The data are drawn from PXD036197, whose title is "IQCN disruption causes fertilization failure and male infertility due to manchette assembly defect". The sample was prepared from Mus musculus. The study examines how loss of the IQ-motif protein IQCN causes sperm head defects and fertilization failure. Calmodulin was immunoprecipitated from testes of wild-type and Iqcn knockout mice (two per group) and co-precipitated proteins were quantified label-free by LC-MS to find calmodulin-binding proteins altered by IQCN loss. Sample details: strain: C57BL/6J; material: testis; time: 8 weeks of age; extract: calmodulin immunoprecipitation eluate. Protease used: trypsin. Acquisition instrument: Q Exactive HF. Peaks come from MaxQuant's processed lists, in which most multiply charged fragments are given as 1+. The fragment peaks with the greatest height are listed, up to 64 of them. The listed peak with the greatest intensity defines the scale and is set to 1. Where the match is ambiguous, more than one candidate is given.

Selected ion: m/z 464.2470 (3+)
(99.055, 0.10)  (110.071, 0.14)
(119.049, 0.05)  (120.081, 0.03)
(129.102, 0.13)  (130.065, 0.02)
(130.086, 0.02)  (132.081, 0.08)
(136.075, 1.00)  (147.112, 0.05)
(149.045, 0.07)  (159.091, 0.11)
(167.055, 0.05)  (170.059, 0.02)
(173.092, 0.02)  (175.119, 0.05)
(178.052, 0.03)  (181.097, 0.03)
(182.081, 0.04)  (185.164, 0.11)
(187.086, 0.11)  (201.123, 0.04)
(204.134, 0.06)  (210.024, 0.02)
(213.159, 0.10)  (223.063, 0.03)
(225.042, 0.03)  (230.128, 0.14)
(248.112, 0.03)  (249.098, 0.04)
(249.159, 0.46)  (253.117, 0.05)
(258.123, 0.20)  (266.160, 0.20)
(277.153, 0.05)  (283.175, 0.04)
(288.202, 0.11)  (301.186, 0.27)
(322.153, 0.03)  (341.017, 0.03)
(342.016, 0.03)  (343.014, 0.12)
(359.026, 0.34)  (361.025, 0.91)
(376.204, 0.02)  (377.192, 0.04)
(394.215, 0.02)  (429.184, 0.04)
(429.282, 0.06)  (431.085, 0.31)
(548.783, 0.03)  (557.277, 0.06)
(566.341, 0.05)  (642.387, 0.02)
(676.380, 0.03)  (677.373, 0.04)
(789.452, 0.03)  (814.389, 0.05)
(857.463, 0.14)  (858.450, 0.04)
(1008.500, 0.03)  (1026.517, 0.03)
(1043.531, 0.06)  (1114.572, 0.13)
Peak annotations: 110.071 (immonium H), 129.102 (y(1)-H2O), 130.086 (y(1)-NH3), 136.075 (immonium Y), 147.112 (y(1)), 159.091 (immonium W), 204.134 (y(2)), 249.159 (a(2)), 277.153 (b(2)), 283.175 (y(3)-H2O), 301.186 (y(3)), 394.215 (QHK internal), 429.184 (YQH internal), 429.282 (y(4)), 557.277 (YQHK internal), 566.341 (y(5)), 677.373 (y(6)-NH3), 857.463 (y(7)), 1026.517 (y(8)-NH3), 1043.531 (y(8)), 1114.572 (y(9))
Best candidate: YIAWYQHKPGK
Confidence: high
Competing matches: n/a
Modifications: none
Elemental formula: C68H95N17O15
Theoretical neutral mass: 1389.7194 Da
Error: -0.1 ppm
Matched intensity: 43%
Residues whose order the peaks leave open: Y1-I2, Y5-Q6